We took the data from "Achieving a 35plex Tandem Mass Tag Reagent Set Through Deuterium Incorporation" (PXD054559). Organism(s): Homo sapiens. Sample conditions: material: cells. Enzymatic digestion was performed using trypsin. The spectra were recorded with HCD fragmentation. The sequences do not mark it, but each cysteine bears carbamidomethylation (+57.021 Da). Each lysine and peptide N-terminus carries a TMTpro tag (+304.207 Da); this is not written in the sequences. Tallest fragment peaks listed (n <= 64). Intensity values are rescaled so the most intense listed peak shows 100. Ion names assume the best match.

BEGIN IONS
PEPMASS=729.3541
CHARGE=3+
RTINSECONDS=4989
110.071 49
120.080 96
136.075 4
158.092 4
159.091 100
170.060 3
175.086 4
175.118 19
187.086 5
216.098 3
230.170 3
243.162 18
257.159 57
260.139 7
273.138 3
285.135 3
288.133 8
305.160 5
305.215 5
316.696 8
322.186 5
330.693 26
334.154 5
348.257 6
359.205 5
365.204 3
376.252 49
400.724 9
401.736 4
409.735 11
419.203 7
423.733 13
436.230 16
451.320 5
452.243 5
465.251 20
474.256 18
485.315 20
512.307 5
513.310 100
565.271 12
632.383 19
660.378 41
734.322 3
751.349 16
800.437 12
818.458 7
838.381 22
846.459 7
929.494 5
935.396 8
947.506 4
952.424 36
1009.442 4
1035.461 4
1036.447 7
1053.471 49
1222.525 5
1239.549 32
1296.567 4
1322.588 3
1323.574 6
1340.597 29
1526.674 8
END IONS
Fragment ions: 110.071 [imm H], 120.080 [imm F], 158.092 [y(1)-NH3], 159.091 [imm W], 175.118 [y(1)], 216.098 [int TN], 257.159 [b(2)++], 260.139 [int WT-CO], 285.135 [int HF], 288.133 [int WT], 305.160 [y(2)-NH3], 305.215 [cleaved tag], 322.186 [y(2)], 330.693 [b(3)++], 334.154 [int FW], 348.257 [a(1)], 376.252 [b(1)], 419.203 [y(3)-NH3], 423.733 [b(4)++], 436.230 [y(3)], 465.251 [b(5)-H2O++], 474.256 [b(5)++], 485.315 [a(2)], 513.310 [b(2)], 565.271 [y(4)], 632.383 [a(3)], 660.378 [b(3)], 734.322 [y(5)-NH3], 751.349 [y(5)], 818.458 [a(4)], 838.381 [y(6)], 846.459 [b(4)], 929.494 [b(5)-H2O], 935.396 [y(7)-NH3], 947.506 [b(5)], 952.424 [y(7)], 1035.461 [y(8)-H2O], 1036.447 [y(8)-NH3], 1053.471 [y(8)], 1222.525 [y(9)-NH3], 1239.549 [y(9)], 1322.588 [y(10)-H2O], 1323.574 [y(10)-NH3], 1340.597 [y(10)], 1526.674 [y(11)]
Best candidate: AHFWTWTNSWENFR
Est. probability: 99%
Molecular formula: C98[13C]7H137N25[15N]2O25
Theoretical neutral mass: 2185.0454 Da
Precursor error: -2.3 ppm
Cleavages seen: 13 of 13
Observed mass: 2185.040 Da